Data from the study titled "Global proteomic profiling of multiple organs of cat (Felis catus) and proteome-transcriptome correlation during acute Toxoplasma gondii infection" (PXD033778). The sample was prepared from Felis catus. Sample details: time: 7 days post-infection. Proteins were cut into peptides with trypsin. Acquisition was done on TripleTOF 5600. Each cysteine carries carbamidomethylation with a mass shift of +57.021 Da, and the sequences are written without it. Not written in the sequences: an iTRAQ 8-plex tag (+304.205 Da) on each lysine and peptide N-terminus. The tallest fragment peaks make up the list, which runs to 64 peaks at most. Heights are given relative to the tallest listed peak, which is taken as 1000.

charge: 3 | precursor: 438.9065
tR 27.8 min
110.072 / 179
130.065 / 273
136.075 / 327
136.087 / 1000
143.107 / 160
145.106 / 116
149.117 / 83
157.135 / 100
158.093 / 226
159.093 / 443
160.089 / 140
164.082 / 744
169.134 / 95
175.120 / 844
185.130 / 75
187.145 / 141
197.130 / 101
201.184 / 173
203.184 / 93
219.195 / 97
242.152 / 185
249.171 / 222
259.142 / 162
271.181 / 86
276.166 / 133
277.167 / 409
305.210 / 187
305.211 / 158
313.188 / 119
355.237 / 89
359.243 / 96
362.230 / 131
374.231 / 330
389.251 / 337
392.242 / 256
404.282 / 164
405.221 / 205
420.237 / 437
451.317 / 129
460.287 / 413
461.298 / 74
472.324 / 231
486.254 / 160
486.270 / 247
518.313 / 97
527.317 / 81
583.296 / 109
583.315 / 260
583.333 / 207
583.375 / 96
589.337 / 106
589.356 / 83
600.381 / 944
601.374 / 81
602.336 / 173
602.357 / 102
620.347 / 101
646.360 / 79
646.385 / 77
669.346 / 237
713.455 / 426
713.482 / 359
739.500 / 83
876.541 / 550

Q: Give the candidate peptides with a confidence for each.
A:
1) SYNWAITR (0.99)

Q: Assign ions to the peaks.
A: y1 at 175.120 | immonium W at 159.093 | y4 at 460.287 | y3 at 389.251 | immonium Y at 136.075 | b1 at 392.242 | b3 at 669.346 | y1-NH3 at 158.093 | y2-NH3 at 259.142 | whole tag at 305.211 | y2 at 276.166 | a2 at 527.317 | y5 at 646.360